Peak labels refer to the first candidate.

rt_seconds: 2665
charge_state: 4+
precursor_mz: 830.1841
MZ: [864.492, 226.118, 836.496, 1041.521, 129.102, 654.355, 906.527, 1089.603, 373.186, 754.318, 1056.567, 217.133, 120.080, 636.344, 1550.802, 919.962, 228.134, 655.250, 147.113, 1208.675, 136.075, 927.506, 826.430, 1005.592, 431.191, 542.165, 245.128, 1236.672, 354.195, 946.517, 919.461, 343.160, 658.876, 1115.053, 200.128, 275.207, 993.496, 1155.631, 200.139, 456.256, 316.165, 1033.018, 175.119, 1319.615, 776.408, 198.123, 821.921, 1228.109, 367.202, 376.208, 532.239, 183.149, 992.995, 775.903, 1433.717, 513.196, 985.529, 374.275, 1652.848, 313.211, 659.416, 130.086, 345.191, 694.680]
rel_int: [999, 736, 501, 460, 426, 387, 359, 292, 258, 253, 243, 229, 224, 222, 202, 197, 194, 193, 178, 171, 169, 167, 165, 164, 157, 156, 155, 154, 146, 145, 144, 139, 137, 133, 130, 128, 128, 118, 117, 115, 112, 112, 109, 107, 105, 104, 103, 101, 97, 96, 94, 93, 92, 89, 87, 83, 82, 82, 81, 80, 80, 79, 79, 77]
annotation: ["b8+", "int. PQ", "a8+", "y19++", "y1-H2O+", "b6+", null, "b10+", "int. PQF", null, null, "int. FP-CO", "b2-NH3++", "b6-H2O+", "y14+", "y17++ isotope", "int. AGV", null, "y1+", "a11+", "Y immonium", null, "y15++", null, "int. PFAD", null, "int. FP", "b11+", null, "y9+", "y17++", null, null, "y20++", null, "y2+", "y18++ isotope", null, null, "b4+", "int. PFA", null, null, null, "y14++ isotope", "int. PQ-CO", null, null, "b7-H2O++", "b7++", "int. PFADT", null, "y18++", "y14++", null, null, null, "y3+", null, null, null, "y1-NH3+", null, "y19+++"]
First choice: VRAEPTPLPQFPFADTPDTYKSEAGVEVKK (secure)
PTMs: none; Molecular formula: C151H233N37O47; Matched intensity: 70%; Protein match: Titin (TTN, Q8WZ42); Taxon: Homo sapiens; Observed mass: 3316.707 Da; Residues whose order the peaks leave open: V1-E4, P5-T6, P9-Q10, A14-D15, P17-K21, S22-E27

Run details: The sample is from Homo sapiens. Conditions of this sample: clinical group: histologically normal; time: fetal; material: heart; extract: basic reversed-phase peptide fractionation; method: basic reversed-phase fractionation, LTQ Orbitrap Elite; fraction: 13. Proteins were digested with trypsin. Precursor fragmentation: HCD.